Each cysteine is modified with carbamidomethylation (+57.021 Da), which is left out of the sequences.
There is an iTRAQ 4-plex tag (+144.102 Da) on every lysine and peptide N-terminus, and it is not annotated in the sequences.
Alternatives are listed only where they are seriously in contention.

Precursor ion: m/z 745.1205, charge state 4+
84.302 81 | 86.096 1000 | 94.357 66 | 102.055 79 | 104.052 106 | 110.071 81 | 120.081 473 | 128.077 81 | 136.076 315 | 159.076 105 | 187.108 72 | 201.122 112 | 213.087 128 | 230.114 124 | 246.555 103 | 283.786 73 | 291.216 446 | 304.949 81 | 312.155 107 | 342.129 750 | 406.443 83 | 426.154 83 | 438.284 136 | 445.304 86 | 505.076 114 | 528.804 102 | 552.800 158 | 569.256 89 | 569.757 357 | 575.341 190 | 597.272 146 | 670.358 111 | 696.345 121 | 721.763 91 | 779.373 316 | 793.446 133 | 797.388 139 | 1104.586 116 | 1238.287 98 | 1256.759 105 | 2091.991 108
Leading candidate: HGEEVTPEDVLSAAMYPDVFAHFK (90%)
PTMs: only the fixed ones
Precursor mass error: -1.4 ppm
Backbone bonds with an ion: 9 of 23
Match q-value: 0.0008
Order not fixed by the main ion series: H1-E4, P7-D9, V10-Y16, P17-V19, F20-A21
Annotation:
291.216 → y1+ +K
438.284 → y2+ +F
575.341 → y3+ +H
793.446 → y5+ +FA
1104.586 → y8+ +PDV
552.800 → y8++
597.272 → b4+
696.345 → b5+ +V
797.388 → b6+ +T
569.757 → b9++ +PED
779.373 → b6-H2O+
159.076 → int(SA)
201.122 → int(VT)
213.087 → int(PD)
230.114 → int(SAA)
312.155 → int(PDV)
342.129 → int(PED)
86.096 → immonium L/I
102.055 → immonium E
104.052 → immonium M
110.071 → immonium H
120.081 → immonium F
136.076 → immonium Y

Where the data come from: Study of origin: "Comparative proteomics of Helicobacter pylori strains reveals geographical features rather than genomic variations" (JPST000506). Sample conditions: organism: Helicobacter pylori. Protease: trypsin.